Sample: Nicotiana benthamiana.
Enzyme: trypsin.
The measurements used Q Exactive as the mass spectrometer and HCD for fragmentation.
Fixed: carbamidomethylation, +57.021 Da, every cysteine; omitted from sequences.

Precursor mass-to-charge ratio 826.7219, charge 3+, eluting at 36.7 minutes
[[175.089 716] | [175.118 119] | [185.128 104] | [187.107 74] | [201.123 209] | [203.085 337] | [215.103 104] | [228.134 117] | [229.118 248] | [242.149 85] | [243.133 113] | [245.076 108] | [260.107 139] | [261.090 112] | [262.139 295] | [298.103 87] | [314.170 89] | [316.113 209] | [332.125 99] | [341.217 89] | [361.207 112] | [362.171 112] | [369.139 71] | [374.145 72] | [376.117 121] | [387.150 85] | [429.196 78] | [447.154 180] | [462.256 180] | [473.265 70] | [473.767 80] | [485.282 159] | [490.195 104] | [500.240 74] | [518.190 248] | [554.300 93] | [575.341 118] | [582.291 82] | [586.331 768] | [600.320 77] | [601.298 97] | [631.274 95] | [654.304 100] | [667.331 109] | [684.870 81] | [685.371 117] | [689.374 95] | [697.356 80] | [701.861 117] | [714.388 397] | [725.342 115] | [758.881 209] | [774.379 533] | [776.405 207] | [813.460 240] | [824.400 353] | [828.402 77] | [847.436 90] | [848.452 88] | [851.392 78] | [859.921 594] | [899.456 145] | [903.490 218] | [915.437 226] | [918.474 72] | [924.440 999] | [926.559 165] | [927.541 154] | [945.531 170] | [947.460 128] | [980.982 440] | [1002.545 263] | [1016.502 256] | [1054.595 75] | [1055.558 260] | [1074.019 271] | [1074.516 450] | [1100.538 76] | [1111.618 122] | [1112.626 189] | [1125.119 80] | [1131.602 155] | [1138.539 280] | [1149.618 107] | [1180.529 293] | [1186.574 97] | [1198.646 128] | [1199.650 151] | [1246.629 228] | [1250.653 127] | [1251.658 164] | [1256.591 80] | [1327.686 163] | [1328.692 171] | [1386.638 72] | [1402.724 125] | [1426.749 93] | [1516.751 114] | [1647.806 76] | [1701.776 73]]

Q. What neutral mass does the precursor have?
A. Subtract 1.00728 from the m/z and multiply the result by 3: 2477.144 Da.

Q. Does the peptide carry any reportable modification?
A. Nope.

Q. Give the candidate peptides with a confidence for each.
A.
  AMEDAIEAMNGVDLDGRDITVDK | confident

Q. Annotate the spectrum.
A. {"262.139": "y2", "361.207": "y3", "462.256": "y4", "575.341": "y5", "903.490": "y8", "1131.602": "y10", "1246.629": "y11", "1402.724": "y13", "701.861": "y13²⁺", "1516.751": "y14", "758.881": "y14²⁺", "1647.806": "y15", "824.400": "y15²⁺", "859.921": "y16²⁺", "924.440": "y17²⁺", "980.982": "y18²⁺", "1016.502": "y19²⁺", "1074.019": "y20²⁺", "1138.539": "y21²⁺", "203.085": "b2", "332.125": "b3", "447.154": "b4", "518.190": "b5", "631.274": "b6", "1327.686": "y12-H2O", "915.437": "y17-H2O²⁺", "175.089": "a2", "490.195": "a5", "185.128": "int(AI)", "187.107": "int(VD-CO)", "201.123": "int(TV)", "215.103": "int(VD)", "229.118": "int(DL)", "243.133": "int(IE)", "245.076": "int(ED)", "261.090": "int(ME)", "298.103": "int(EDA-H2O)", "314.170": "int(AIE)", "316.113": "int(EDA)", "376.117": "int(MED)", "429.196": "int(EDAI)", "1074.516": "y20²⁺ isotope", "1328.692": "y12-H2O isotope"}

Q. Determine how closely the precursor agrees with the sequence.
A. The calculated value is m/z 826.7211, and the resulting error is +1.0 ppm.